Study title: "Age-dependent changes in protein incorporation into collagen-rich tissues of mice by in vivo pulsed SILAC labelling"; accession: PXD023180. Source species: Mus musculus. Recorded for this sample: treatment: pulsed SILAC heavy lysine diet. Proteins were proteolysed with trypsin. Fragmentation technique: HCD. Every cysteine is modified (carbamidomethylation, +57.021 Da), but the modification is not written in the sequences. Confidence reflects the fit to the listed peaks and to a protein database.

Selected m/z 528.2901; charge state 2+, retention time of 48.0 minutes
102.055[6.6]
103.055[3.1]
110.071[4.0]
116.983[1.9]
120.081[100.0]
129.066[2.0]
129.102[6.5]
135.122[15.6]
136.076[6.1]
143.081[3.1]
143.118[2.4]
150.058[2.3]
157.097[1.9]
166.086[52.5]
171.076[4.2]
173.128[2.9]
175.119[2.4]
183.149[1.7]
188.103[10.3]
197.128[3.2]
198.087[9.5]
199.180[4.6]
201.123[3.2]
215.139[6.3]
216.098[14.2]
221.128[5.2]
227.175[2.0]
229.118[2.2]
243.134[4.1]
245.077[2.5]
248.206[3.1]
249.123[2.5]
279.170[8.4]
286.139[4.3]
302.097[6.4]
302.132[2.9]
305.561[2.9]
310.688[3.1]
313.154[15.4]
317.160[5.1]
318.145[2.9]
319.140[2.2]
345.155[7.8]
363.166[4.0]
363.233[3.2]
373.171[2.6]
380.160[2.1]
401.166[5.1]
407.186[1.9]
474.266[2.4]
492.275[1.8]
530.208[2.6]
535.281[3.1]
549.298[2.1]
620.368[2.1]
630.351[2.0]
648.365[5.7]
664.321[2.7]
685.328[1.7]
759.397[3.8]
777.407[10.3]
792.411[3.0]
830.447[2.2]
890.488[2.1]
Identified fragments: 279.170 [y2] | 248.206 [b2] | 363.233 [b3] | 492.275 [b4] | 777.407 [b7] | 474.266 [b4-H2O] | 759.397 [b7-H2O] | 286.139 [int DLG] | 102.055 [Imm-E] | 120.081 [Imm-F]
Candidates:
* LK(+6.02)DEDLGFL (35%)
* something unlisted (65%)